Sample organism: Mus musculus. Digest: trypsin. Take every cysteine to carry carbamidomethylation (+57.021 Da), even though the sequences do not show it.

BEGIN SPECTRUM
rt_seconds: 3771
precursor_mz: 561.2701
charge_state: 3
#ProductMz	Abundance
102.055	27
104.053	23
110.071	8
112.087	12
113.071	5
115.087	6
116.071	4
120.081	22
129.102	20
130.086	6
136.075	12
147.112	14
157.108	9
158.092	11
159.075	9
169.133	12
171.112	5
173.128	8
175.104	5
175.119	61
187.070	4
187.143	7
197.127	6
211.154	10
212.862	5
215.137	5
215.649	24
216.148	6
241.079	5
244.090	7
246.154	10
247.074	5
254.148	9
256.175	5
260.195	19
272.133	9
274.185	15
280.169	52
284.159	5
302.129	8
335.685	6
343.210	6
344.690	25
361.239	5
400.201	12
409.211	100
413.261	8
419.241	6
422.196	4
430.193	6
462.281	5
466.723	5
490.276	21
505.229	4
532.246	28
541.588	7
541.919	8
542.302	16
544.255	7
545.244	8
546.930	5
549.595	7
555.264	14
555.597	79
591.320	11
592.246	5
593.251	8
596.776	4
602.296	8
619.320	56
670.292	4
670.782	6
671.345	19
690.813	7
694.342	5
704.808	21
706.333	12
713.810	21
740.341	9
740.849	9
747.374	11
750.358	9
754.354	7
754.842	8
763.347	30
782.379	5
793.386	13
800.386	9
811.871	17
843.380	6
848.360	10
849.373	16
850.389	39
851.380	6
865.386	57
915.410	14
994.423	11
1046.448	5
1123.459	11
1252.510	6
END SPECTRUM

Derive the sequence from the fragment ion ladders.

Precursor neutral mass is 1680.788 Da (m/z 561.2701, charge state 3+).

The b series goes from the N-terminus, and its starting value is a proton (1.007):
b2 256.175: +255.168 = possibly R + V
b3 343.210: +87.035 = S
b4 490.276: +147.066 = F
b5 619.320: +129.044 = E
b6 750.358: +131.038 = M
b7 865.386: +115.028 = D
b8 994.423: +129.037 = E
b9 1123.459: +129.036 = E
b10 1252.510: +129.051 = E
Going from the last b ion to the whole peptide (MH+ minus water): 411.28 = an unread stretch

From these steps alone: [255.168]SFEMDEEE[411.28].

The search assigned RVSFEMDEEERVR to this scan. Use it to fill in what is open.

The gap of 255.168 is RV, calculated 255.170.
The gap of 411.28 is RVR, calculated 411.271.
Its calculated mass is 1680.789 Da, and the precursor gives 1680.788.

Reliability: 99%
Peak annotations: 102.055 = imm E | 104.053 = imm M | 112.087 = imm R-NH3 | 120.081 = b2-NH3++ | 157.108 = y1-H2O | 158.092 = y1-NH3 | 175.119 = y1 | 215.649 = y3++ | 247.074 = internal MD | 256.175 = b2 | 274.185 = y2 | 280.169 = y4++ | 335.685 = y5-H2O++ | 343.210 = b3 | 344.690 = y5++ | 400.201 = y6-H2O++ | 409.211 = y6++ | 413.261 = y3-NH3 | 462.281 = a4 | 466.723 = y7++ | 490.276 = b4 | 532.246 = y8++ | 542.302 = y4-NH3 | 555.264 = precursor-H2O+++ | 555.597 = precursor-NH3+++ | 591.320 = a5 | 596.776 = y9++ | 602.296 = b5-NH3 | 619.320 = b5 | 670.292 = y10++ | 671.345 = y5-NH3 | 704.808 = b11++ | 713.810 = y11++ | 750.358 = b6 | 754.354 = b12++ | 754.842 = y12-NH3++ | 763.347 = y12++ | 800.386 = y6-NH3 | 848.360 = b7-NH3 | 865.386 = b7 | 915.410 = y7-NH3 | 994.423 = b8 | 1046.448 = y8-NH3 | 1123.459 = b9 | 1252.510 = b10